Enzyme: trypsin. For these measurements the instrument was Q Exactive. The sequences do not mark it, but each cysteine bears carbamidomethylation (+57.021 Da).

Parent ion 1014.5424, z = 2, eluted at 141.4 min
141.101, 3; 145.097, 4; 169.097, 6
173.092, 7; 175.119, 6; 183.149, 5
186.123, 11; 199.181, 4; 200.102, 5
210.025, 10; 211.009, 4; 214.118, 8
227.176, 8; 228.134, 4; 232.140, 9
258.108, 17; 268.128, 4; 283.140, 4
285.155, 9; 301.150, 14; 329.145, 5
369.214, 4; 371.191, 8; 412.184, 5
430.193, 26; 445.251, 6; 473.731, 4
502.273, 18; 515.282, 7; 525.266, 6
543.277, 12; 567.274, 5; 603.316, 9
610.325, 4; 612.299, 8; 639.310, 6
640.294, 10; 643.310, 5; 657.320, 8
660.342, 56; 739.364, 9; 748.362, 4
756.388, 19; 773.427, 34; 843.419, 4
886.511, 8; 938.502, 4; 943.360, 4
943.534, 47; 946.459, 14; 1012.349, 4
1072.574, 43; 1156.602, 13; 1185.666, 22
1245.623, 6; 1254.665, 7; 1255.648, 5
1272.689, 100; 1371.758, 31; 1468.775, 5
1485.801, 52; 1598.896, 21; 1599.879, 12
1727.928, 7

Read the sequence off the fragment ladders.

The precursor appears at m/z 1014.5424 with charge 2+; its neutral mass is 2027.070 Da.

Reading the y ions from the C-terminus, with water plus a proton (19.018) as the start:
y1 175.119: +156.101 = R
y2 232.140: +57.021 = G
y? 445.251: +213.111 = a gap that fits G + R, or N + V (order open)
y? 502.273: +57.022 = G
y? 603.316: +101.043 = T
y? 660.342: +57.026 = G
y? 773.427: +113.085 = L/I
y? 886.511: +113.084 = L/I
y? 943.534: +57.023 = G
y? 1072.574: +129.040 = E
y? 1185.666: +113.092 = L/I
y? 1272.689: +87.023 = S
y? 1371.758: +99.069 = V
y? 1485.801: +114.043 = N
y? 1598.896: +113.095 = L/I
y? 1727.928: +129.032 = E
MH+ - last y ion: 300.15 = a gap of unknown composition

b-ion series, N-terminus onward, starting at 1.007 (a proton):
b2 173.092: +172.085 = a gap that fits A + T (order open)
b3 301.150: +128.058 = Q
b4 430.193: +129.043 = E
b5 543.277: +113.084 = L/I
b6 657.320: +114.043 = N
b7 756.388: +99.068 = V
b8 843.419: +87.031 = S
b? 1255.648: +412.229 = a gap of unknown composition

Result: (172.085 Da)QELNVSLEGLLGTG(213.111 Da)GR, incomplete where a mass is shown. Leu and Ile weigh the same, so both are written L.

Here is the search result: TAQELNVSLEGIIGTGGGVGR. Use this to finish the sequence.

172.085 = TA (calculated 172.085)
213.111 = GGV (calculated 213.111)
Total: 2027.065 Da calculated, 2027.070 Da from the precursor.

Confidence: 0.99
Interpreted peaks: a(2) at 145.097, b(2) at 173.092, y(1) at 175.119, int(NV-CO) at 186.123, int(II-CO) at 199.181, int(AQ) at 200.102, int(NV) at 214.118, int(II) at 227.176, int(LN) at 228.134, y(2) at 232.140, int(QE) at 258.108, b(3)-H2O at 283.140, b(3) at 301.150, int(AQE) at 329.145, int(QEL) at 371.191, b(4)-H2O at 412.184, b(4) at 430.193, y(5) at 445.251, y(6) at 502.273, a(5) at 515.282, b(5)-H2O at 525.266, b(5) at 543.277, y(7) at 603.316, b(6)-H2O at 639.310, b(6)-NH3 at 640.294, y(8)-NH3 at 643.310, b(6) at 657.320, y(8) at 660.342, b(7)-NH3 at 739.364, b(7) at 756.388, y(9) at 773.427, b(8) at 843.419, y(10) at 886.511, b(9)-H2O at 938.502, y(11) at 943.534, y(12) at 1072.574, y(13) at 1185.666, b(12) at 1255.648, y(14) at 1272.689, y(15) at 1371.758, y(16)-NH3 at 1468.775, y(16) at 1485.801, y(17) at 1598.896, y(18) at 1727.928